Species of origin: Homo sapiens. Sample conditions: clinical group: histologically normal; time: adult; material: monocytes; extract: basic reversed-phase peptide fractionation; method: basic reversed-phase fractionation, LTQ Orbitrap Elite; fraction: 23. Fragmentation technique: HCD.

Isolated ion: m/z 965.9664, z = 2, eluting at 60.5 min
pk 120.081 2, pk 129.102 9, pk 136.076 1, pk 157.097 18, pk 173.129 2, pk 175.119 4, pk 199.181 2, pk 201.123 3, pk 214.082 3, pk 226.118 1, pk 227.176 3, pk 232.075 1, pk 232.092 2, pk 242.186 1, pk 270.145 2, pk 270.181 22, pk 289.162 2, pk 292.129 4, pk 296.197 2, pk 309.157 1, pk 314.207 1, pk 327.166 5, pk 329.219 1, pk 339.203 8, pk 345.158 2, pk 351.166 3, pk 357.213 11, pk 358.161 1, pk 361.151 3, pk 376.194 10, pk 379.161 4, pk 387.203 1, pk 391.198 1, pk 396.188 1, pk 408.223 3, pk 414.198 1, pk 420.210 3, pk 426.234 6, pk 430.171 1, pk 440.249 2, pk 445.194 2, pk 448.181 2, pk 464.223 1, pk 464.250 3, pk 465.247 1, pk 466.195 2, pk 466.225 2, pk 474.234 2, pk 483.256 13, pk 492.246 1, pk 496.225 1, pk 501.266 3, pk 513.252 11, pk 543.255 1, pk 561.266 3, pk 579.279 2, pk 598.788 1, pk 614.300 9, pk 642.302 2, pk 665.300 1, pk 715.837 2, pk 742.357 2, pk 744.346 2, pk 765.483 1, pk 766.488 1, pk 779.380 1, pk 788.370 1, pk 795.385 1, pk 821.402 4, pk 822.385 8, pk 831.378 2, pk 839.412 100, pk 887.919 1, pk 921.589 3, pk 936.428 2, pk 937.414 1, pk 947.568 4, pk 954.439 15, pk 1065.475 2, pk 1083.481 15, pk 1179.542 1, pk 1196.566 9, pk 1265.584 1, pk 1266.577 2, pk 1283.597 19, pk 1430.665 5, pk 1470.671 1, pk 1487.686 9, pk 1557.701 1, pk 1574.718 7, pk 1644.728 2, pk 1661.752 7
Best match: [Carbamyl]-LLSSGFSLEDPQTHSNR (near certain)
PTMs: carbamylation on the N-terminus
Formula: C81H127N25O30
Error: +0.1 ppm
Share of listed intensity explained: 86%
Bond coverage: 16 of 16
Protein: Heat shock protein HSP 90-beta (HSP90AB1, P08238)
Protein positions: 663-679
Taxon: Homo sapiens
Measured neutral mass: 1929.918 Da
Order not shown by the fragments: none
Peak assignments: 120.081 [immonium F], 129.102 [a_1], 157.097 [b_1], 173.129 [internal LS-CO], 175.119 [y_1], 201.123 [internal LS], 214.082 [internal SSG-H2O], 226.118 [internal PQ], 232.092 [internal SSG], 242.186 [a_2], 270.181 [b_2], 289.162 [y_2], 292.129 [internal SGF], 309.157 [internal PQT-H2O], 327.166 [internal PQT], 329.219 [a_3], 339.203 [b_3-H2O], 357.213 [b_3], 358.161 [internal LED], 376.194 [y_3], 379.161 [internal SSGF], 426.234 [b_4-H2O], 445.194 [internal SLED], 464.223 [internal PQTH], 483.256 [b_5-H2O], 496.225 [y_4-NH3], 501.266 [b_5], 513.252 [y_4], 598.788 [y_10^2], 614.300 [y_5], 642.302 [y_11^2], 665.300 [internal PQTHSN], 715.837 [y_12^2], 742.357 [y_6], 744.346 [y_13^2], 821.402 [y_7-H2O], 822.385 [y_7-NH3], 831.378 [y_15^2], 839.412 [y_7], 887.919 [y_16^2], 936.428 [y_8-H2O], 937.414 [y_8-NH3], 954.439 [y_8], 1065.475 [y_9-H2O], 1083.481 [y_9], 1179.542 [y_10-NH3], 1196.566 [y_10], 1265.584 [y_11-H2O], 1266.577 [y_11-NH3], 1283.597 [y_11], 1430.665 [y_12], 1470.671 [y_13-NH3], 1487.686 [y_13], 1557.701 [y_14-NH3], 1574.718 [y_14], 1644.728 [y_15-NH3], 1661.752 [y_15]